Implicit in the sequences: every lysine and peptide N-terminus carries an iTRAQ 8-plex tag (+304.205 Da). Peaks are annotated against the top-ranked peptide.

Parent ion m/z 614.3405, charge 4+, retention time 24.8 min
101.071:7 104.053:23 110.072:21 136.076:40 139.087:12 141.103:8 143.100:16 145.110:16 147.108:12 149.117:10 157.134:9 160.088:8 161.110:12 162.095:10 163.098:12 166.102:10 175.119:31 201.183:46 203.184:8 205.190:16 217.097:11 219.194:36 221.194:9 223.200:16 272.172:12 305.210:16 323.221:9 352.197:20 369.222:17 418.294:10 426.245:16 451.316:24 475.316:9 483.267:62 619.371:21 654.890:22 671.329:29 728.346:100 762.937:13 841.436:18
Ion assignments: imm. M (104.053); y1 (175.119); y2 (272.172); y3-NH3 (352.197); y3 (369.222); y4 (426.245); y5 (483.267); b6^2 (619.371); b7^2 (654.890); y7 (671.329); y8 (728.346); b9-H2O^2 (762.937); y9 (841.436)
Match: KVATNDAFSAIGGMGGPPR
Match confidence: 99%
Next best: none in contention
PTMs: only the fixed ones; Error: +0.8 ppm; Backbone bonds with an ion: 10 of 18; Precursor neutral mass: 2453.333 Da; Stretches of unproven order: K1-D6, F8-A10, G13-M14

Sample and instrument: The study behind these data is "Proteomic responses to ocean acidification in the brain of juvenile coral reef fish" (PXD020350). Derived from Acanthochromis polyacanthus. Experimental condition: material: whole brain; time: juvenile, 5 weeks old; extract: protein, tryptic peptides, SCX fractionated; mixed channels: control and elevated CO2 (short-term, long-term, inter-generational) for sensitive and tolerant parental phenotypes. Digestion protease: trypsin. The instrument used was Q Exactive HF.